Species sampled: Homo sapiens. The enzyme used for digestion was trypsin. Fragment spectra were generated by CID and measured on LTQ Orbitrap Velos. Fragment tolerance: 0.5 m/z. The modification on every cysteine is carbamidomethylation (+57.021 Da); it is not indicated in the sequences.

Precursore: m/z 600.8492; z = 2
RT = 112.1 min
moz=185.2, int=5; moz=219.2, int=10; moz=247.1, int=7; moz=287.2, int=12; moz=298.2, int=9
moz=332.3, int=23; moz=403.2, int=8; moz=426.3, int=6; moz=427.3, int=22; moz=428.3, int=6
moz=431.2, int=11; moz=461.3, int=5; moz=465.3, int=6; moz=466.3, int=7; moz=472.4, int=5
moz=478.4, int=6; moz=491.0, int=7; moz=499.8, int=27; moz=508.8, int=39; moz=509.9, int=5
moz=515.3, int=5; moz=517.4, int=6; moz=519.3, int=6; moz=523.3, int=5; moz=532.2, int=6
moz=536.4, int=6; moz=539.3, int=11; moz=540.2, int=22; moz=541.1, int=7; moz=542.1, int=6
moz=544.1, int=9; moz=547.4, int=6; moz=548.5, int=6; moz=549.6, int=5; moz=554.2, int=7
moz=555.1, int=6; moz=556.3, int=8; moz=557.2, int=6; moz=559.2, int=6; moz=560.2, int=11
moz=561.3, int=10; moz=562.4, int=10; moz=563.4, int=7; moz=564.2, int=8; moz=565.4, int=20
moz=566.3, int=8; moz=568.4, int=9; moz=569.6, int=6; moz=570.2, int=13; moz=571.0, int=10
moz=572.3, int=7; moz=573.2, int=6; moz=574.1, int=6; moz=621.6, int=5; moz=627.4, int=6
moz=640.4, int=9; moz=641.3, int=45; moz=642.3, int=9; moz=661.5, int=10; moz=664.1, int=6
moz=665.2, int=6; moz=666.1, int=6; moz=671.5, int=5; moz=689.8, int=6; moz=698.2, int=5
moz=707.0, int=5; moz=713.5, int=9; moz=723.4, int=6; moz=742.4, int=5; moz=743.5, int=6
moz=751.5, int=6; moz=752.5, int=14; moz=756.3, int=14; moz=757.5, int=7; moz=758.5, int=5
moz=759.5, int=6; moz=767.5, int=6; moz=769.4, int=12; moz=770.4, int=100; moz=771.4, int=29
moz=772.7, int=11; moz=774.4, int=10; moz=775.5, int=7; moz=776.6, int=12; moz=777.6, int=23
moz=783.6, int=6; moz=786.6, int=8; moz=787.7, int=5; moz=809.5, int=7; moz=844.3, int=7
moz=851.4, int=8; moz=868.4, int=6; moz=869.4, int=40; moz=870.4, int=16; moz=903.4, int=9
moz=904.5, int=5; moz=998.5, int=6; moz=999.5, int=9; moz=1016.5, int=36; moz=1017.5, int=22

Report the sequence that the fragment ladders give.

The neutral mass is 1199.684 Da for the 2+ precursor at m/z 600.8492.

The y-ion series, read from the C-terminus, with a start of 19.018 (water plus a proton):
y? 298.2: +279.2 = a gap, not read here
y? 427.3: +129.1 = E
y? 540.2: +112.9 = L/I
y? 641.3: +101.1 = T
y? 770.4: +129.1 = E
y? 869.4: +99.0 = V
y? 1016.5: +147.1 = F
What is left from the last y ion to MH+: 184.2 = tentatively A + L/I, or P + S, order unknown

Stepping through the b ions from the N-terminus, beginning from a proton (1.007):
b? 332.3: +331.3 = a gap, not read here
b? 431.2: +98.9 = V
b? 560.2: +129.0 = E
b? 774.4: +214.2 = tentatively D + V, or L/I + T, order unknown
b? 903.4: +129.0 = E
End of the b ladder to MH+ - H2O: 279.3 = a gap, not read here

Putting the steps together: <184.2>FVETLE<279.2>. This is not a full sequence. L = Leu or Ile.

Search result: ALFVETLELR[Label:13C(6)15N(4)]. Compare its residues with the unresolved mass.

The gap of 184.2 is AL, calculated 184.121.
The gap of 279.2 is LR[Label:13C(6)15N(4)], calculated 279.193.
Its calculated mass is 1199.679 Da, and the precursor gives 1199.684.

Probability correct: 0.99
Fragment annotation: 298.2 = y2 | 427.3 = y3 | 540.2 = y4 | 641.3 = y5 | 770.4 = y6 | 869.4 = y7 | 1016.5 = y8 | 508.8 = y8 2+ | 565.4 = y9 2+ | 332.3 = b3 | 431.2 = b4 | 560.2 = b5 | 774.4 = b7 | 903.4 = b8 | 523.3 = y4-NH3 | 851.4 = y7-H2O | 756.3 = b7-H2O | 403.2 = a4 | 532.2 = a5 | 428.3 = y3 M+1 | 541.1 = y4 M+1 | 642.3 = y5 M+1 | 757.5 = b7-H2O M+1 | 771.4 = y6 M+1 | 870.4 = y7 M+1 | 904.5 = b8 M+1 | 1017.5 = y8 M+1